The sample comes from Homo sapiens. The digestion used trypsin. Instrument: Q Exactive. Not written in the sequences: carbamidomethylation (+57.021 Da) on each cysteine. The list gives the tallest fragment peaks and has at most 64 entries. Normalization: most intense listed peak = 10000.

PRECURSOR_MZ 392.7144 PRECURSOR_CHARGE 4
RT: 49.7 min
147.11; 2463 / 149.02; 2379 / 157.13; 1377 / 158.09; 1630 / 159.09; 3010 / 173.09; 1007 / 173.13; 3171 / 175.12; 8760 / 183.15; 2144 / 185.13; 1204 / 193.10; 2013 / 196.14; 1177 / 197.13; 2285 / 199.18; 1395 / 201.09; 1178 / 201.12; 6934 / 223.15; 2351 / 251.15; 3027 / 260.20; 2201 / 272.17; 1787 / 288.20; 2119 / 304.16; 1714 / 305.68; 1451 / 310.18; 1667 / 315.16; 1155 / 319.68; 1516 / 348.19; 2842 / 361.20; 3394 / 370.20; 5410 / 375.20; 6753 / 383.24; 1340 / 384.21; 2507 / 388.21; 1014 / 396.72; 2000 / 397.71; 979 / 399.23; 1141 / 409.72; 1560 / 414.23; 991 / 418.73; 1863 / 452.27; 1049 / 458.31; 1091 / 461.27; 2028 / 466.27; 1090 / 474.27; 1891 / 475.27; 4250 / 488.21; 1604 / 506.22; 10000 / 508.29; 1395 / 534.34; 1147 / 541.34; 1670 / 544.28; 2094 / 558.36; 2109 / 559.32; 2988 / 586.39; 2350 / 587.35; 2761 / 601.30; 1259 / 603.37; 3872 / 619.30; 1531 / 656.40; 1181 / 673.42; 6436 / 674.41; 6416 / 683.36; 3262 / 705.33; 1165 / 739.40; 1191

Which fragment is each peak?
175.12 → y1 +R
304.16 → y2 +E
506.22 → y4 +DS
619.30 → y5 +L
251.15 → b2 +HL
388.21 → b3 +H
319.68 → b5(2+) +IH
739.40 → b6 +T
370.20 → b6(2+)
418.73 → b7(2+) +P
475.27 → b8(2+) +L
158.09 → y1-NH3
488.21 → y4-H2O
601.30 → y5-H2O
361.20 → b6-H2O(2+)
409.72 → b7-H2O(2+)
466.27 → b8-H2O(2+)
223.15 → a2

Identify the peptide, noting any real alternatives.
HLHIHTPLLDSER, probability 99%

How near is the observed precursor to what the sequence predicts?
+1.2 ppm, based on a calculated m/z of 392.7139.

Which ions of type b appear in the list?
b2, b3, b5, b6, b7 and b8.

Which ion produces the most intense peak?
For m/z 506.22, the assignment is y4: the last 4 residues (DSER), charge 1+.

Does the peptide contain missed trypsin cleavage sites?
No missed sites.